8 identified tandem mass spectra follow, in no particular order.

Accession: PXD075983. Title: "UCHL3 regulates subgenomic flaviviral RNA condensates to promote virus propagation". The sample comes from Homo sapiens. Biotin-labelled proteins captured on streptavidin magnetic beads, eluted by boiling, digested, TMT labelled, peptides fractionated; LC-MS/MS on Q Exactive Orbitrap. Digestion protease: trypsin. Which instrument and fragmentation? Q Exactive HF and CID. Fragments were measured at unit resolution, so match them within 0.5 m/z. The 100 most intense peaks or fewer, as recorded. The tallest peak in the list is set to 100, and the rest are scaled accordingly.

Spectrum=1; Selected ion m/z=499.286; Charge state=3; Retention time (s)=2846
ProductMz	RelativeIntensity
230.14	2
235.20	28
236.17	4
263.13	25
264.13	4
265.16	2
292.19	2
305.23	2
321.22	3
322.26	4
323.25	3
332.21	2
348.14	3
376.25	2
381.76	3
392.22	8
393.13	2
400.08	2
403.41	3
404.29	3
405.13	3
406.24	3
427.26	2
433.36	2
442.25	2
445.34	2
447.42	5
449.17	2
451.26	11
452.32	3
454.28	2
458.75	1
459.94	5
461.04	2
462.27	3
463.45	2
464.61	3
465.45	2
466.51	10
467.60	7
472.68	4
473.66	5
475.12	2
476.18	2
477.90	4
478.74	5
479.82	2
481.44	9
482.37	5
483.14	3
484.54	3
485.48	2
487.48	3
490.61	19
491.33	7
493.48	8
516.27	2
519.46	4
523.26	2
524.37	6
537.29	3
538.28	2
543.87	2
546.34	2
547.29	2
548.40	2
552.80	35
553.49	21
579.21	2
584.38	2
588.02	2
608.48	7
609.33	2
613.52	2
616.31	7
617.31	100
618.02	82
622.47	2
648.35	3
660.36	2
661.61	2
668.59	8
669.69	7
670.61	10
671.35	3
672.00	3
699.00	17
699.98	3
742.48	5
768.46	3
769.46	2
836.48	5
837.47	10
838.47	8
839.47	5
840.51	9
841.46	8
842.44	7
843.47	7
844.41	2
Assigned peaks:
y1 +K(+304.21) 451.26
y7++ 552.80
y8++ +E 617.31
y9++ +Y 699.00
y9+++ 466.51
b2 +VY 263.13
b3 +E 392.22
a2 235.20
prec-H2O+++ 493.48
b3 13C 393.13
y1 13C 452.32
First choice: VYEGERPLTK(+304.21) (0.99)
Protein match: Endoplasmic reticulum chaperone BiP (HSPA5, P11021)
Position in protein: 465-474

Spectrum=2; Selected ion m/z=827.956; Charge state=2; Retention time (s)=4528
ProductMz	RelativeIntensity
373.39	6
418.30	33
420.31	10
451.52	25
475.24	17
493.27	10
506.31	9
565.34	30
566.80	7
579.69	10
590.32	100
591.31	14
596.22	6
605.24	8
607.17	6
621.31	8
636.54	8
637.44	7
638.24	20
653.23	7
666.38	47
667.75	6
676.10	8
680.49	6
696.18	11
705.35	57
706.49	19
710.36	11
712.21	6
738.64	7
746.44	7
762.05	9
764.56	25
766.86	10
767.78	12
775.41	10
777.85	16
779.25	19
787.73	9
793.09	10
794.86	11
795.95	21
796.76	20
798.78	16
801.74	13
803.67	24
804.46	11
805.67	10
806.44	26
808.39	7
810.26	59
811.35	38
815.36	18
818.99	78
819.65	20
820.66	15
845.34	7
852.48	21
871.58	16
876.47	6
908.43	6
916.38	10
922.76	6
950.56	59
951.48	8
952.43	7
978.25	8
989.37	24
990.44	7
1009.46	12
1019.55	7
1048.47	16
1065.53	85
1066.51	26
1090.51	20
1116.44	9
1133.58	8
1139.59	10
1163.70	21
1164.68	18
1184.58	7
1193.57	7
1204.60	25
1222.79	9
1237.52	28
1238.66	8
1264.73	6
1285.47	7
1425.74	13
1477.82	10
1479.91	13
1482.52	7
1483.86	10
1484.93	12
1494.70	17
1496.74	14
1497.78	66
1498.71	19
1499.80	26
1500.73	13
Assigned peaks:
y2 +NK(+304.21) 565.34
y3 +T 666.38
y5 +FH 950.56
y6 +D 1065.53
y8 +GN(+0.98) 1237.52
b1 +(+304.21)-L 418.30
b2 +G 475.24
b3 +N(+0.98) 590.32
b4 +D 705.35
b5 +F 852.48
b6 +H 989.37
b7 +T 1090.51
b8 +N 1204.60
y6-NH3 1048.47
prec-H2O++ 818.99
b3 13C 591.31
b4 13C 706.49
y5 13C 951.48
b6 13C 990.44
y6 13C 1066.51
y8 13C 1238.66
First choice: (+304.21)-LGN(+0.98)DFHTNK(+304.21) (0.99)
Protein match: Small ribosomal subunit protein eS17 (RPS17, P08708)
Position in protein: 24-32

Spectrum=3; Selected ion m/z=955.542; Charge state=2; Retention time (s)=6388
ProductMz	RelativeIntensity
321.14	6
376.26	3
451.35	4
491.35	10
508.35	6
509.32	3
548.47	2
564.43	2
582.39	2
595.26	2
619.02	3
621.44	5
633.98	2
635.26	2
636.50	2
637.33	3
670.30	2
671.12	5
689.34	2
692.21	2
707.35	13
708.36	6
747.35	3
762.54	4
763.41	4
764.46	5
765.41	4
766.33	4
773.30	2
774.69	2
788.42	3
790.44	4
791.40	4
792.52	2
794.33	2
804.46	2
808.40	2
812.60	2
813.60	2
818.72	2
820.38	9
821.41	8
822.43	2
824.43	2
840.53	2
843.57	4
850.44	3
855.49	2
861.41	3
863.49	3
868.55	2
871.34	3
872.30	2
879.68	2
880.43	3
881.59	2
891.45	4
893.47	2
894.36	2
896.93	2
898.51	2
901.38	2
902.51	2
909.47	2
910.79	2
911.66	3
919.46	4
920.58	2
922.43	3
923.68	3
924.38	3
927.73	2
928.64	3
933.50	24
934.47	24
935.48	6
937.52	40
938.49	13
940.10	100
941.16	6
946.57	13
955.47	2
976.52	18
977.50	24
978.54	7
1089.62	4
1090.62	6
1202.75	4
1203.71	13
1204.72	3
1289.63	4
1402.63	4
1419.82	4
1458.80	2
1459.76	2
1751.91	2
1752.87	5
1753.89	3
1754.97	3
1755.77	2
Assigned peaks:
y1 +K(+304.21) 451.35
y2 +G 508.35
y3 +I 621.44
y6 +PEE 976.52
y7 +L 1089.62
y8 +L 1202.75
b1 +(+304.21)-A 376.26
b4 +DTD 707.35
b5 +L 820.38
b6 +L 933.50
b11 1458.80
y5-H2O 861.41
b4-H2O 689.34
b2 or y2-NH3 491.35
b4 13C 708.36
b11 13C 1459.76
First choice: (+304.21)-ADTDLLPEEIGK(+304.21) with an M+1 precursor (0.99)
Protein match: Sorting nexin-7 (SNX7, Q9UNH6)
Position in protein: 307-318

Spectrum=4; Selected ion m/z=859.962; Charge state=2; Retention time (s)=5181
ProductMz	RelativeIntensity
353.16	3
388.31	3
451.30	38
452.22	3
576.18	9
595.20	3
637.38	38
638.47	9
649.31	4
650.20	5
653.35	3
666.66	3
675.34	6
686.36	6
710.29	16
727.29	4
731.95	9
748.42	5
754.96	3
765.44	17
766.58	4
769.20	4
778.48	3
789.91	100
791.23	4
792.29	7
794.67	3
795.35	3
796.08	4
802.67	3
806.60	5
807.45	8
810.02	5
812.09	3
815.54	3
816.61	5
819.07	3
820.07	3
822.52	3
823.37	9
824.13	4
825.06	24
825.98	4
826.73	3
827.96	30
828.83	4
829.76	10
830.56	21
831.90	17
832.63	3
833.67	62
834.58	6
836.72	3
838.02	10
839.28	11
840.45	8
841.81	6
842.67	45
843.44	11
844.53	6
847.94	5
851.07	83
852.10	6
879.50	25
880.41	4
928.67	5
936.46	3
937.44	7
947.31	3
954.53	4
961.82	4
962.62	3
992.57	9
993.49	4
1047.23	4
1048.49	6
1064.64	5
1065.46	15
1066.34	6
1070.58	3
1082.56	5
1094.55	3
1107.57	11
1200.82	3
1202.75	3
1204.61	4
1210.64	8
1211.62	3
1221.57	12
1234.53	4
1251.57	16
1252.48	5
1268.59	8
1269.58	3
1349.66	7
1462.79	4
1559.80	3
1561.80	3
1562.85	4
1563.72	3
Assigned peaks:
y1 +K(+304.21) 451.30
y2 +W 637.38
y3 +Q 765.44
y4 +N 879.50
y5 +L 992.57
y6 +D 1107.57
y7 +N 1221.57
y8 +Q 1349.66
y8++ 675.34
y9 +I 1462.79
y9++ 731.95
b6 727.29
b7 +L 840.45
b8 +N 954.53
b9 +Q 1082.56
b10 +W 1268.59
y3-NH3 748.42
y7-NH3 1204.61
b3-NH3 353.16
b5-NH3 595.20
b6-NH3 710.29
b7-NH3 823.37
b8-H2O 936.46
b8-NH3 937.44
b9-NH3 1065.46
b10-NH3 1251.57
prec-H2O++ 851.07
y1 13C 452.22
y2 13C 638.47
y3 13C 766.58
y4 13C 880.41
y5 13C 993.49
b9-NH3 13C 1066.34
b10-NH3 13C 1252.48
b10 13C 1269.58
First choice: QQIQNDLNQWK(+304.21) (0.99)
Protein match: Desmoplakin (DSP, P15924)
Position in protein: 1858-1868

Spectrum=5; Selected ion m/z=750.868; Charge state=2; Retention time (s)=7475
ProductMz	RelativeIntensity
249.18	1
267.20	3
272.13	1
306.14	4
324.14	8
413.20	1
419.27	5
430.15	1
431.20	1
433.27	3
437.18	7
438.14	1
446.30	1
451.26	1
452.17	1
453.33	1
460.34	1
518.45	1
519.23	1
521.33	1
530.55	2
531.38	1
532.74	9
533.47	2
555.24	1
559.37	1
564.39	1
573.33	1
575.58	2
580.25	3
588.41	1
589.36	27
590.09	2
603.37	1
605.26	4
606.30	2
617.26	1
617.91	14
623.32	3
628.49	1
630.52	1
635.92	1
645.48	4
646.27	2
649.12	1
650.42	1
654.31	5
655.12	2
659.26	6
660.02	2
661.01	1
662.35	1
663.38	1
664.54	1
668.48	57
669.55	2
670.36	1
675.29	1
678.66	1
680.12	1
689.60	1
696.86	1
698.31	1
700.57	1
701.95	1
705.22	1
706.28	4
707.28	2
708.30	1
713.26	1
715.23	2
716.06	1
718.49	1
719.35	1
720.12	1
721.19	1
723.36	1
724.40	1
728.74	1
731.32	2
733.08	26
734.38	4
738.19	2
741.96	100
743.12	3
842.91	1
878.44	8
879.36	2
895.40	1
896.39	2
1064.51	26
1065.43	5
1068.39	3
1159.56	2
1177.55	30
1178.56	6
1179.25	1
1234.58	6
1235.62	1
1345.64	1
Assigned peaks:
y2 +TF 267.20
y3 +G 324.14
y4 +I 437.18
y5 +W 623.32
y8 +TGD 896.39
y10 +GD 1068.39
b1 +(+304.21)-Q 433.27
b4 +GDT 706.28
b6 +GD 878.44
b7 +W 1064.51
b8 +I 1177.55
b9 +G 1234.58
y3-H2O 306.14
y4-H2O 419.27
prec-H2O++ 741.96
y4 13C 438.14
b4 13C 707.28
b6 13C 879.36
b7 13C 1065.43
b8 13C 1178.56
b9 13C 1235.62
First choice: (+304.21)-QGDTGDWIGTF (0.99)
Protein match: Serine-threonine kinase receptor-associated protein (STRAP, Q9Y3F4)
Position in protein: 45-55

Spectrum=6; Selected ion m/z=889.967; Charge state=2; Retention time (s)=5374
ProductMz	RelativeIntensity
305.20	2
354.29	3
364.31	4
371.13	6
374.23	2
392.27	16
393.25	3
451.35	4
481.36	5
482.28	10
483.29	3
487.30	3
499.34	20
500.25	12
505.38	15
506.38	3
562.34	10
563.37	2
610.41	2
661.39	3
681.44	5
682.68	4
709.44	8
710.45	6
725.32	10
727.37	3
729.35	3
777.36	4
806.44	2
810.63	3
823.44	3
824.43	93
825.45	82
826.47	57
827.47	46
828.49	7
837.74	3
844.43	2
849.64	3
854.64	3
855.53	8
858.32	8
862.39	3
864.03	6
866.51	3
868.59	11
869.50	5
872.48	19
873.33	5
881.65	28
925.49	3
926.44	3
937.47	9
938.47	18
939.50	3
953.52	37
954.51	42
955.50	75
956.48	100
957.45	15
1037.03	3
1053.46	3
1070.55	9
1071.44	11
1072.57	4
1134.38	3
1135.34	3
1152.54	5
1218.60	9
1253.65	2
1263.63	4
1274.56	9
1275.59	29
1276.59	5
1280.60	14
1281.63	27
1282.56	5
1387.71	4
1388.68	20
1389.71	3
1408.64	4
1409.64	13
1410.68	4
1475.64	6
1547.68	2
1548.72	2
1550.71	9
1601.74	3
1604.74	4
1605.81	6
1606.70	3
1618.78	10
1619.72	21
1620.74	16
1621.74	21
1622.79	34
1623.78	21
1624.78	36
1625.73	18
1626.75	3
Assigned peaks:
y3 +PVR 371.13
y4 +Q 499.34
y6 +TE 729.35
y7 +P 826.47
y8 +E 955.50
y9 +D 1070.55
y11 +GF 1274.56
y12 +L 1387.71
b1 +(+304.21)-S 392.27
b2 +L 505.38
b3 +G 562.34
b4 +F 709.44
b5 +D 824.43
b6 +E 953.52
b9 +PTE 1280.60
b10 +Q 1408.64
b12 +PV 1604.74
y3-NH3 354.29
y4-H2O 481.36
y4-NH3 482.28
y5-H2O 610.41
y8-H2O 937.47
y8-NH3 938.47
y9-NH3 1053.46
b2-H2O 487.30
b5-H2O 806.44
a1 364.31
a4 681.44
a6 925.49
b1 13C 393.25
y4-NH3 13C 483.29
b2 13C 506.38
b3 13C 563.37
y8-NH3 13C 939.50
First choice: (+304.21)-SLGFDEPTEQPVR (0.99)
Protein match: Jupiter microtubule associated homolog 1 (JPT1, Q9UK76)
Position in protein: 31-43

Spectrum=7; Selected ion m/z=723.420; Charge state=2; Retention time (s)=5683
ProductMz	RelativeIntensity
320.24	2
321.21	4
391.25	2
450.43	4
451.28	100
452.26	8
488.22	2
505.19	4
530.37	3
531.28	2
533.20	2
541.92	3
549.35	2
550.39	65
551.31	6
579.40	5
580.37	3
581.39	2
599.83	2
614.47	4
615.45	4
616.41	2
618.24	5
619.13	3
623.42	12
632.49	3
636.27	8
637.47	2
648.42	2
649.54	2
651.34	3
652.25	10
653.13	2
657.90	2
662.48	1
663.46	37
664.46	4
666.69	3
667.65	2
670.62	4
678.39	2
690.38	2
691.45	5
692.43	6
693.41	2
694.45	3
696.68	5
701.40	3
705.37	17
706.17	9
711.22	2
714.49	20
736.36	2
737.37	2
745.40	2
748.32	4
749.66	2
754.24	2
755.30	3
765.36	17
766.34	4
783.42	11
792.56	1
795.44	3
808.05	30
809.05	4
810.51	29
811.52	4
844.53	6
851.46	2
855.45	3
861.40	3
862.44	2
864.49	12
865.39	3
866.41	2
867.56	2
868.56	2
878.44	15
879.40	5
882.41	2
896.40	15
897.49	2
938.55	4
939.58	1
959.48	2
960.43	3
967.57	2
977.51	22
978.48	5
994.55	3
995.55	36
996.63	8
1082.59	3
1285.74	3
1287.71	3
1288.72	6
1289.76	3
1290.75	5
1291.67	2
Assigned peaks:
y1 +K(+304.21) 451.28
y2 +V 550.39
y3 +L 663.46
y4 +F 810.51
y5 +Q 938.55
y7 +SG 1082.59
y8++ +Y 623.42
b6 636.27
b7 +F 783.42
b8 +L 896.40
b6-H2O 618.24
b7-H2O 765.36
b8-H2O 878.44
b9-H2O 977.51
y6 or b9 995.55
prec-H2O++ 714.49
y1 13C 452.26
y2 13C 551.31
b6-H2O 13C 619.13
y3 13C 664.46
y4 13C 811.52
b8 13C 897.49
y5 13C 939.58
First choice: ISYSGQFLVK(+304.21) (0.99)
Protein match: Insulin-like growth factor 2 mRNA-binding protein 1 (IGF2BP1, Q9NZI8)
Position in protein: 27-36

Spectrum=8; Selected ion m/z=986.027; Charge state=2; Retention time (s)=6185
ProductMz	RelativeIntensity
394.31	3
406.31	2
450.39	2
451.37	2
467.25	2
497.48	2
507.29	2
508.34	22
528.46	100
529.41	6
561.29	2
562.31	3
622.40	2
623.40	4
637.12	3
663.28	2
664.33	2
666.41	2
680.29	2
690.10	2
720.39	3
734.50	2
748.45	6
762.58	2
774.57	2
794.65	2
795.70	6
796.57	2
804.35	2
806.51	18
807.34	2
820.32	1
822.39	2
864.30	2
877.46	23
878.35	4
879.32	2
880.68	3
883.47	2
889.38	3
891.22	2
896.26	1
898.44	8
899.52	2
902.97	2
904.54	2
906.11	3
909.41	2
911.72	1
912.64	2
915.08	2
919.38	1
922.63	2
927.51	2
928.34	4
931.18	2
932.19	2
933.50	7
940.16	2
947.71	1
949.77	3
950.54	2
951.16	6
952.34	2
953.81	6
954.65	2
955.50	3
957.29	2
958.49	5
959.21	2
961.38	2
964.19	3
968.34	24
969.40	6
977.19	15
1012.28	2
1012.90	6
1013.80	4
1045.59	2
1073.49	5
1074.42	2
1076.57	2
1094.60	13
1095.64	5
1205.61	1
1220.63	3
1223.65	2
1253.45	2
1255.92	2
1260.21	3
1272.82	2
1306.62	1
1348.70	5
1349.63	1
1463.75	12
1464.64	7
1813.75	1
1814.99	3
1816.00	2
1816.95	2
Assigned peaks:
y2 +GK(+304.21) 508.34
y3 +N(+0.98) 623.40
y5 +FQ 898.44
y7 +PV 1094.60
y8 +E 1223.65
b2 +(+304.21)-EQ 562.31
b3 +W 748.45
b4 +E 877.46
b6 +PV 1073.49
b7 +F 1220.63
b8 +Q 1348.70
b9 +N(+0.98) 1463.75
y4-NH3 734.50
y7-H2O 1076.57
a3 720.39
prec-H2O++ 977.19
b4 13C 878.35
y5 13C 899.52
b6 13C 1074.42
y7 13C 1095.64
b8 13C 1349.63
b9 13C 1464.64
First choice: (+304.21)-EQWEPVFQN(+0.98)GK(+304.21) (0.99)
Protein match: Protein FRG1 (FRG1, Q14331)
Position in protein: 136-146